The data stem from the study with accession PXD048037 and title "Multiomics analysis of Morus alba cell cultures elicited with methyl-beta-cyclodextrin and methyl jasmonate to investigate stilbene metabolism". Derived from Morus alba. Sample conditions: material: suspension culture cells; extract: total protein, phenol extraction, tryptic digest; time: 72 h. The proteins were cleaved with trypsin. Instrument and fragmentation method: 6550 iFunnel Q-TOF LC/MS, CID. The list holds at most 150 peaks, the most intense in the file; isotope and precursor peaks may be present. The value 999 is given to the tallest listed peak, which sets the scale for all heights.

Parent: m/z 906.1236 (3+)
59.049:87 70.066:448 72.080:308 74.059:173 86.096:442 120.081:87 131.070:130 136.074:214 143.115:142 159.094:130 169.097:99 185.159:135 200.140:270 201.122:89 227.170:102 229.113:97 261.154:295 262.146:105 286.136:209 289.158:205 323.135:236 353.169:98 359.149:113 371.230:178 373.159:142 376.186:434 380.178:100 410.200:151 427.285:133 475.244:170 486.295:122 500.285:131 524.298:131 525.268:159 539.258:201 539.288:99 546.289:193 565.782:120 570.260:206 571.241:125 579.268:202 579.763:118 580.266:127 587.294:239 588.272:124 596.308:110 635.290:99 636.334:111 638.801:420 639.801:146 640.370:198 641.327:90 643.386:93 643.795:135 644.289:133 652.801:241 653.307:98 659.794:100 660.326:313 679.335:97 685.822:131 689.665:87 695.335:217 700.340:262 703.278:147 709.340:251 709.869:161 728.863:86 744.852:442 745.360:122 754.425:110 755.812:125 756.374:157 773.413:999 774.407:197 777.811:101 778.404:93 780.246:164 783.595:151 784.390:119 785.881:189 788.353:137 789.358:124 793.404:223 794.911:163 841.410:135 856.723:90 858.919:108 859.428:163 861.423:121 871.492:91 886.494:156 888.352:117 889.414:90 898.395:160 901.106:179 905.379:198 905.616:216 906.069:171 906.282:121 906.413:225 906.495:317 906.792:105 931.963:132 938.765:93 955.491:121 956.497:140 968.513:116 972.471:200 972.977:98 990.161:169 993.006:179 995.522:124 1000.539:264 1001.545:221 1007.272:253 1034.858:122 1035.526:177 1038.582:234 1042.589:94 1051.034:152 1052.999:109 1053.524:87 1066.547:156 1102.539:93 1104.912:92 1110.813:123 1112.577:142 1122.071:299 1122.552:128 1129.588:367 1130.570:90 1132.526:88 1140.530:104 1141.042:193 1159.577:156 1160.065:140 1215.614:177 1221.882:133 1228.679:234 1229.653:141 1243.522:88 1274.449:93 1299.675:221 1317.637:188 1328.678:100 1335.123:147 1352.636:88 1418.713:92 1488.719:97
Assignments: 74.06 y1++, 261.15 y2, 376.19 y3, 475.24 y4, 546.29 y5, 660.33 y6, 773.41 y7, 886.49 y8, 1000.54 y9, 1129.59 y10, 1299.68 y12, 1051.03 y20++, 1159.58 y22++, 286.14 b3, 788.35 b8, 1488.72 b15, 359.15 y3-NH3, 756.37 y7-NH3, 1112.58 y10-NH3, 641.33 y12-H2O++, 956.50 y18-NH3++, 1122.07 y21-H2O++, 1122.55 y21-NH3++, 143.12 a2, 70.07 immonium P, 72.08 immonium V, 86.10 immonium L/I, 120.08 immonium F, 789.36 b8 iso1, 1001.55 y9 iso1
Sequence: VADLGC(cam)ATGPNTFLAVENIINAVDNK, 99%
Error: -1.8 ppm
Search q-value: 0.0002
Source protein: Putative S-adenosylmethionine-dependent methyltransferase (L484_019320, W9QWN6)
Measured neutral mass: 2715.349 Da